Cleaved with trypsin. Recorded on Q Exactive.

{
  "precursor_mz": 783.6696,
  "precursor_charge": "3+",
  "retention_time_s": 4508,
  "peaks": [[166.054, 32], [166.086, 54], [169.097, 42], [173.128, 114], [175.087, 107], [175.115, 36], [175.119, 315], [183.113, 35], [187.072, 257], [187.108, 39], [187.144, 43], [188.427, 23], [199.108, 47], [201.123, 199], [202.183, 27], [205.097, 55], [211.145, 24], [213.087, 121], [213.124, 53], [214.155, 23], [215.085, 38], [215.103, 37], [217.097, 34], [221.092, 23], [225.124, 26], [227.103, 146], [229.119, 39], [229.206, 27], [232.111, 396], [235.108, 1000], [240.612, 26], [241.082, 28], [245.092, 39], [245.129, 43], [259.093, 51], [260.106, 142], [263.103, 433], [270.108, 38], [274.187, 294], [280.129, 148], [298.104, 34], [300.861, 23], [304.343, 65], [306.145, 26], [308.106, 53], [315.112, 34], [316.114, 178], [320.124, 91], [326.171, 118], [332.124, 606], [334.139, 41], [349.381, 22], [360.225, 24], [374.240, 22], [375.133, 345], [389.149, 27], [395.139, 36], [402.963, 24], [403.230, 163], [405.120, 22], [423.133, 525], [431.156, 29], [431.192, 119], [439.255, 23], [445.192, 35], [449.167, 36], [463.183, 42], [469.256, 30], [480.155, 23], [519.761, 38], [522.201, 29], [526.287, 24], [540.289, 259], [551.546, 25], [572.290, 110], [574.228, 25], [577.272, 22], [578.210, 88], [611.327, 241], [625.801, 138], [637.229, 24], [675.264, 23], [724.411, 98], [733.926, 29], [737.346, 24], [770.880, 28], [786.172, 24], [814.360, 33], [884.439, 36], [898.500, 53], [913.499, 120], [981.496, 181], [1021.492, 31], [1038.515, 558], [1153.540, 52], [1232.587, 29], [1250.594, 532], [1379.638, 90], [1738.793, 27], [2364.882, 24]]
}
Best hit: DFC[Carbamidomethyl]VDFGEEPDGPC[Carbamidomethyl]LAHEVR
Reliability: secure
Alternative assignments: none found
Formula: C100H145N27O35S2
Error: +1.4 ppm
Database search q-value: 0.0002
Precursor neutral mass: 2347.987 Da
Stretches of unproven order: D1-F2, F6-E8
Interpreted peaks: 175.119 [y1], 187.072 [GE internal], 187.108 [VD-CO internal], 199.108 [EP-CO internal], 201.123 [EV-CO internal], 205.097 [FG internal], 213.087 [PD internal], 215.103 [VD internal], 227.103 [EP internal], 229.119 [EV internal], 232.111 [C[Carbamidomethyl]V-CO internal], 235.108 [a2], 241.082 [EE-H2O internal], 245.092 [b2-H2O], 259.093 [EE internal], 260.106 [C[Carbamidomethyl]V internal], 263.103 [b2], 270.108 [PDG internal], 274.187 [y2], 298.104 [GEE-H2O internal], 308.106 [FC[Carbamidomethyl] internal], 315.112 [GPC[Carbamidomethyl] internal], 316.114 [GEE internal], 320.124 [DFG internal], 334.139 [FGE internal], 375.133 [C[Carbamidomethyl]VD internal], 395.139 [a3], 403.230 [y3], 405.120 [b3-H2O], 423.133 [b3], 449.167 [DFGE internal], 463.183 [FGEE internal], 519.761 [y9++], 522.201 [b4], 540.289 [y4], 577.272 [y10++], 611.327 [y5], 625.801 [y11++], 637.229 [b5], 724.411 [y6], 884.439 [y7], 981.496 [y8], 1021.492 [y9-NH3], 1038.515 [y9], 1153.540 [y10], 1232.587 [y11-H2O], 1250.594 [y11], 1379.638 [y12]